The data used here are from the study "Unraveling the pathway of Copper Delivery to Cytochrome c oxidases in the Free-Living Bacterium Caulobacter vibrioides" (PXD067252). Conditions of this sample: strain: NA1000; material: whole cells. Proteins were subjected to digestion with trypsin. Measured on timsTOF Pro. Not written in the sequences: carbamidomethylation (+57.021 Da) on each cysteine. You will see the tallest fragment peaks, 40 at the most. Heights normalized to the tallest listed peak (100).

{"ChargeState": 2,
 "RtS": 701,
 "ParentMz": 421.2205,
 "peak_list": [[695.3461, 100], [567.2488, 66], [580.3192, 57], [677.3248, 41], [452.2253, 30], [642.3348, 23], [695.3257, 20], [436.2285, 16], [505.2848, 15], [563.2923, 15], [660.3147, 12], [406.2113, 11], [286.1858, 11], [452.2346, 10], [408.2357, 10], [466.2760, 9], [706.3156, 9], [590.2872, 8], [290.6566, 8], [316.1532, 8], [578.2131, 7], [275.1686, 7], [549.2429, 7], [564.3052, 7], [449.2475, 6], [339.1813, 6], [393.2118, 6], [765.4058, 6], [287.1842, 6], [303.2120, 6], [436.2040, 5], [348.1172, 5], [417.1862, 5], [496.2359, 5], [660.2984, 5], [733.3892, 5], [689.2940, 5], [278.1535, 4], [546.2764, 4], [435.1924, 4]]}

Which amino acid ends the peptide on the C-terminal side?
That is lysine (K).

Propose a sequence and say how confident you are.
{"GAAHVMGAK": "99%"}

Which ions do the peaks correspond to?
| m/z | ion |
|---|---|
| 275.1686 | y3 |
| 406.2113 | y4 |
| 408.2357 | a5 |
| 436.2285 | b5 |
| 505.2848 | y5 |
| 642.3348 | y6 |
| 677.3248 | b8-H2O |
| 695.3257 | b8 |

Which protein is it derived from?
Ceramide reductase (cerR, A0A0H3C8X7), residues 225 to 233.

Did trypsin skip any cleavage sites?
No site was missed.

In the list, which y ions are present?
y3, y4, y5 and y6.

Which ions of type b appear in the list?
b5 and b8.